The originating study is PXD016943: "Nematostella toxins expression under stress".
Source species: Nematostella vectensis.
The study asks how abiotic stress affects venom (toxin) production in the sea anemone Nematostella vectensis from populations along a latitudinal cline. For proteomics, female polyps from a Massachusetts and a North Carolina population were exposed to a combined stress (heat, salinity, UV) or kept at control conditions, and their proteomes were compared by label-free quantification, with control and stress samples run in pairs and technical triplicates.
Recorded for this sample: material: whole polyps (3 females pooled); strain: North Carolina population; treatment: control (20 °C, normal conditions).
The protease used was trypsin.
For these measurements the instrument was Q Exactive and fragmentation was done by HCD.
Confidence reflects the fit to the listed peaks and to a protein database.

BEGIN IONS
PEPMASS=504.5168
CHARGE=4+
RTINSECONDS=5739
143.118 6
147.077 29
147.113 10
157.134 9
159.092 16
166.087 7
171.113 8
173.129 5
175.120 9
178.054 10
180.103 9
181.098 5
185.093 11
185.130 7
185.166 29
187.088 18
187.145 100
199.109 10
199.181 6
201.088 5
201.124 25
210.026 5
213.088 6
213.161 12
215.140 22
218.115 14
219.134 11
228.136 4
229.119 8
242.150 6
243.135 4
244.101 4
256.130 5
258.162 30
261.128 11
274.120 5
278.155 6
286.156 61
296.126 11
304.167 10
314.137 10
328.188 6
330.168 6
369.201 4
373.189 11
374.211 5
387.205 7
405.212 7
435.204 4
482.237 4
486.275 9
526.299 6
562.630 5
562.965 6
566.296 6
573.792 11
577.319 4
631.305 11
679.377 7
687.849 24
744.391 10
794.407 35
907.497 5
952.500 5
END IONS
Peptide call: TLDPTILDGHDNLKGFMK
ID confidence: 0.99
Alternatives: none found
Modifications: none
Calculated mass: 2014.0194 Da
Explained intensity: 32%
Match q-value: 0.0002
Species: Nematostella vectensis
Precursor neutral mass: 2014.038 Da
Order not fixed by the main ion series: T1-L2, P4-T5, G9-H10, D11-F16
Peak assignments:
mz,ion
147.113,y1
187.145,a2
215.140,b2
261.128,y2-NH3
278.155,y2
296.126,DPT-H2O internal
314.137,DPT internal
330.168,b3
562.630,y15³⁺
562.965,y15³⁺+i
573.792,y10²⁺
631.305,y11²⁺
687.849,y12²⁺
744.391,y13²⁺
952.500,y8